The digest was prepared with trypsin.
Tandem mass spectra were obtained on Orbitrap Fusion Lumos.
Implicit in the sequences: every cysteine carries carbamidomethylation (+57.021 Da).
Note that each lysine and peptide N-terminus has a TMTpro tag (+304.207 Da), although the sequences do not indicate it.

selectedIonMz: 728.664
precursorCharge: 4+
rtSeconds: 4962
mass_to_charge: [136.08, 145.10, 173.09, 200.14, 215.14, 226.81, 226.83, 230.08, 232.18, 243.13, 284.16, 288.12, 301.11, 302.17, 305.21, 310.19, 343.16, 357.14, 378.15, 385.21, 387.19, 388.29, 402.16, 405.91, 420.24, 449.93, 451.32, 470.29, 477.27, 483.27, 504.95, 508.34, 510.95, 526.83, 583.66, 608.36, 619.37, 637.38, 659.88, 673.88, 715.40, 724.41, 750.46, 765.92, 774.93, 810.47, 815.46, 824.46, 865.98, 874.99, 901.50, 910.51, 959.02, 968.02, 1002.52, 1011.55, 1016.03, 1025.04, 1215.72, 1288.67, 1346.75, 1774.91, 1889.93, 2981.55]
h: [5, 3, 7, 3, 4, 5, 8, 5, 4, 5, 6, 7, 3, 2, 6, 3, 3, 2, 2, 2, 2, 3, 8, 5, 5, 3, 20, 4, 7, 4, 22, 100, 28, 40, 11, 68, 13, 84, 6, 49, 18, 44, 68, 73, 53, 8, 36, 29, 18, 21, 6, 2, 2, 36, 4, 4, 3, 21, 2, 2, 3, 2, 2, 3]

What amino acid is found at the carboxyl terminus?
Residue: lysine (K).

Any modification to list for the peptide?
Nope.

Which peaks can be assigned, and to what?
| m/z | ion |
|---|---|
| 136.08 | imm Y |
| 145.10 | TA-CO internal |
| 173.09 | TA internal |
| 215.14 | LE-CO internal |
| 230.08 | DN internal |
| 243.13 | LE internal |
| 284.16 | TTV-H2O internal |
| 288.12 | TAD internal |
| 301.11 | ADN internal |
| 302.17 | TTV internal |
| 305.21 | tag ion |
| 310.19 | y3-H2O++ |
| 343.16 | DNI internal |
| 387.19 | VTAD internal |
| 402.16 | TADN internal |
| 420.24 | b1 |
| 451.32 | y1 |
| 470.29 | b3++ |
| 508.34 | y2 |
| 526.83 | b4++ |
| 608.36 | b5++ |
| 619.37 | y3-H2O |
| 637.38 | y3 |
| 673.88 | b6++ |
| 715.40 | b7-H2O++ |
| 724.41 | b7++ |
| 750.46 | y4 |
| 765.92 | b8-H2O++ |
| 774.93 | b8++ |
| 815.46 | b9-H2O++ |
| 824.46 | b9++ |
| 865.98 | b10-H2O++ |
| 874.99 | b10++ |
| 901.50 | b11-H2O++ |
| 910.51 | b11++ |
| 959.02 | b12-H2O++ |
| 968.02 | b12++ |
| 1016.03 | b13-H2O++ |
| 1025.04 | b13++ |
| 1215.72 | b5 |
| 1346.75 | b6 |

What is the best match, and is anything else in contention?
DKSLYMTTVTADNILEGK
Probability: 0.99

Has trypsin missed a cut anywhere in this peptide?
n = 1; after K2.